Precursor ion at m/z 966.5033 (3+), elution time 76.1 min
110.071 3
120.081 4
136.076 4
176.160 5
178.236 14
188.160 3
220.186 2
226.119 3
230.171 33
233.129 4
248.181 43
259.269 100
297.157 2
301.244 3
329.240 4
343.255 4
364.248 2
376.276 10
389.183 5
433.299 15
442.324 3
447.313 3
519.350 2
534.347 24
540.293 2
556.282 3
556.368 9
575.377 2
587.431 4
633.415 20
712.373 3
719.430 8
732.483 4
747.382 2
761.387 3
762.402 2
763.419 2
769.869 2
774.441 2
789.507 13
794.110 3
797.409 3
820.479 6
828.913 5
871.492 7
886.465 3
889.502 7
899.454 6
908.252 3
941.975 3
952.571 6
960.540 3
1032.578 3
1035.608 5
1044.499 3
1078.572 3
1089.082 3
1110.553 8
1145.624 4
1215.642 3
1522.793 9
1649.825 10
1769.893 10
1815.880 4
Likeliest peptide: [TMT6plex]-K[TMT6plex]ACAMDISAACAGFM[Oxidation]YGVVTGK[TMT6plex] (0.75) / [TMT6plex]-K[TMT6plex]ACAM[Oxidation]DISAACAGFMYGVVTGK[TMT6plex] (0.10)
Source protein: Beta-ketoacyl-[acyl-carrier-protein] synthase III 1 (fabHA, O34746)
Location: 102-123
Neutral mass: 2896.488 Da
Matched peaks, assuming the first: y1 376.276; y2 433.299; y3 534.347; y4 633.415; y5 732.483; y6 789.507; y7 952.571; b1 587.431; b6 1078.572; b11^2 762.402; y8-CH4SO 1035.608; F immonium 120.081; Y immonium 136.076; intact tag 230.171

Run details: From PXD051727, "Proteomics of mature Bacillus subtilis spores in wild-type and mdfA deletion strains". Organism(s): Bacillus subtilis PY79. Experimental condition: strain: PY79; material: mature spores; extract: high pH reversed-phase peptide fraction; fraction: 7. Enzyme used for proteolysis: trypsin. Data acquired on Orbitrap Fusion.